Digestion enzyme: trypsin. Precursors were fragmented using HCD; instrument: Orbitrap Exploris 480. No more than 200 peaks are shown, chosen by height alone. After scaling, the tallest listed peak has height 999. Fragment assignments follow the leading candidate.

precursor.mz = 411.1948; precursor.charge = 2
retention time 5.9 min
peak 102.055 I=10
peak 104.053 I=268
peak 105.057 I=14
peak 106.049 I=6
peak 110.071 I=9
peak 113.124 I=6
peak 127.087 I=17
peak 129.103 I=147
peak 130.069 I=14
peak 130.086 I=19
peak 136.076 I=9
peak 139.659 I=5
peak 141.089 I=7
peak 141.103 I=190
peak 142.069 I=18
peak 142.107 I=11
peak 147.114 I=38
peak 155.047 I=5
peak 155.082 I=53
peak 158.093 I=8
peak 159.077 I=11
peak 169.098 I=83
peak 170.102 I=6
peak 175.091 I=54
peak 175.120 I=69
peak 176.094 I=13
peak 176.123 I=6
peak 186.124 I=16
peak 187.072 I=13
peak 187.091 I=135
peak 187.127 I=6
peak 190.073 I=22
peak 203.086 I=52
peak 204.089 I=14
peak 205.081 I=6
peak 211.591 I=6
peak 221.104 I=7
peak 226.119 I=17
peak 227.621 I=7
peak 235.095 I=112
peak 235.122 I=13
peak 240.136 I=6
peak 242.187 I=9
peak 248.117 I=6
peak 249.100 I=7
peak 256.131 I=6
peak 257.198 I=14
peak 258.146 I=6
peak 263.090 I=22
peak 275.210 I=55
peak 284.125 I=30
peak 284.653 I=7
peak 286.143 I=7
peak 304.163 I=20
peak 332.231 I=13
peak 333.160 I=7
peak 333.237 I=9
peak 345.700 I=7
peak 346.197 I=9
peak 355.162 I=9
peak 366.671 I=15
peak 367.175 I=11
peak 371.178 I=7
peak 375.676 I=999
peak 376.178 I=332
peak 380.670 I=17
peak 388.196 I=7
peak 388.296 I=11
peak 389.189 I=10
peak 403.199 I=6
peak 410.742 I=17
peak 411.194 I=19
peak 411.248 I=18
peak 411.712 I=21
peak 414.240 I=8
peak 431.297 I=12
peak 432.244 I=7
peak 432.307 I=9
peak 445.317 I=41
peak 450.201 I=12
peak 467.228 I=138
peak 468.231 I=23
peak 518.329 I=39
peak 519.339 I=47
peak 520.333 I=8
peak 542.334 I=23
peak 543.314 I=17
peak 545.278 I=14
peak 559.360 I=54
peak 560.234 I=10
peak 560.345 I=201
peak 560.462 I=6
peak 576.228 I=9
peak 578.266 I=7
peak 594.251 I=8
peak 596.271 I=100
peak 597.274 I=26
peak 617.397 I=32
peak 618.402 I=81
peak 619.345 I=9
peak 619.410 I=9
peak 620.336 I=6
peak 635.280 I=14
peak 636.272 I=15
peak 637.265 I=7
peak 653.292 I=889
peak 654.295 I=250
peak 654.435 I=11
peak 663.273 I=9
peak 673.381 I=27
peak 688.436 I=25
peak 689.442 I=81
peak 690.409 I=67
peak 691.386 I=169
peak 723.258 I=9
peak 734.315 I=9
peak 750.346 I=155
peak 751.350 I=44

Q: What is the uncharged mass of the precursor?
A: 820.375 Da, obtained as 2 × (m/z − 1.00728).

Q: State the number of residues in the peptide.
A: Peptide length = 7 residues.

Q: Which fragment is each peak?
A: E immonium 102.055; int(PG-CO) 127.087; Y immonium 136.076; a2 141.103; a2+i 142.107; int(PG) 155.082; y1-NH3 158.093; int(GE-CO) 159.077; b2 169.098; b2+i 170.102; y1 175.120; y1+i 176.123; int(GE) 187.072; b3 226.119; int(PGE) 284.125; y2 304.163; b4 355.162; y6-H2O^2 366.671; y6-H2O^2+i 367.175; y6^2 375.676; y6^2+i 376.178; prec^2 411.194; y3-NH3 450.201; y3 467.228; y3+i 468.231; y4-H2O 578.266; y4 596.271; y4+i 597.274; y5-H2O 635.280; y5-NH3 636.272; y5 653.292; y5+i 654.295; y6 750.346; y6+i 751.350

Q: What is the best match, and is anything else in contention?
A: APGEYER
Assignment confidence: 0.99
Not ruled out: -
Probably mixed in: MAVSVGKK (2+, m/z 410.24): y1 147.114; b2 203.086; y2 275.210; y3 332.231; b4 389.189; y4 431.297; y5 518.329; b6 545.278; y6 617.397; y7 688.436